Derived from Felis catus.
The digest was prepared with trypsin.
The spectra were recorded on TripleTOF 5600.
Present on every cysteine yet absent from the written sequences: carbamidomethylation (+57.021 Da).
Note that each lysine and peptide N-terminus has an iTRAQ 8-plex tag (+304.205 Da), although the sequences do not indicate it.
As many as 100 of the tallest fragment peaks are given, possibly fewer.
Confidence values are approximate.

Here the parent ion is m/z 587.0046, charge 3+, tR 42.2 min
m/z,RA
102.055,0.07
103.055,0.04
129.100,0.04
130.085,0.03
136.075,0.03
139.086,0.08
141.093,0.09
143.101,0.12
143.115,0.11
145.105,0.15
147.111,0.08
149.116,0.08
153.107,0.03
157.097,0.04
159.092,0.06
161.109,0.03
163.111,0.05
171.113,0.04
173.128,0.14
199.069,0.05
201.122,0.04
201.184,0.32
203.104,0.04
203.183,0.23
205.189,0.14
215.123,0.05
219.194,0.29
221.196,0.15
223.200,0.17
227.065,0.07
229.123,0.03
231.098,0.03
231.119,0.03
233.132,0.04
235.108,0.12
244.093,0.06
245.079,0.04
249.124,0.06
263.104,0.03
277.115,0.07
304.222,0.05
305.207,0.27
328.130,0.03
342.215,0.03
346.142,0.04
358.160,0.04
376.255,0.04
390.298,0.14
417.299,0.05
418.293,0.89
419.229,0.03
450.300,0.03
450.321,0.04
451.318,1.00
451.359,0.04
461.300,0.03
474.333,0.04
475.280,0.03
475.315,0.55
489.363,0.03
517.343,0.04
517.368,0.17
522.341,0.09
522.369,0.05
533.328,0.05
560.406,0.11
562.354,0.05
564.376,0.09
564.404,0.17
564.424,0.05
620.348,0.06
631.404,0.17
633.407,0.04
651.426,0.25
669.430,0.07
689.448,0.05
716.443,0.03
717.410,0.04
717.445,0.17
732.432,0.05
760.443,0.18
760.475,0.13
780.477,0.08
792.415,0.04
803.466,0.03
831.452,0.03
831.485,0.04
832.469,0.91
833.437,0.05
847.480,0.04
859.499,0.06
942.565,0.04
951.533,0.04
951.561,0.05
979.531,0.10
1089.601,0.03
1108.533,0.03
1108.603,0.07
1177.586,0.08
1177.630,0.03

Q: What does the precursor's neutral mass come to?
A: 1757.992 Da, where the mass equals 3 times (m/z − 1.00728).

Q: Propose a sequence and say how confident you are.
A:
#1 LGLEDFESLK (firm, 99%)

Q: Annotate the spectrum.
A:
mz,ion
102.055,Imm-E
171.113,internal GL
173.128,internal SL-CO
201.122,internal SL
235.108,internal DF-CO
249.124,internal FE-CO
263.104,internal DF
277.115,internal FE
358.160,internal LED
390.298,a1
418.293,b1
451.318,y1
475.315,b2
560.406,a3
564.404,y2
651.426,y3
689.448,a4
717.445,b4
780.477,y4
832.469,b5
979.531,b6
1108.603,b7
1177.586,b8-H2O

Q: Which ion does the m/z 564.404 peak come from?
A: The peak at m/z 564.404 is the ion y2, which here means the last 2 residues (LK), charge 1+.

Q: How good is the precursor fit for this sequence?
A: The calculated m/z equals 587.0081; accordingly, the error equals -6.0 ppm.

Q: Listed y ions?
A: y1, y2, y3 and y4.

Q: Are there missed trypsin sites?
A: No missed sites.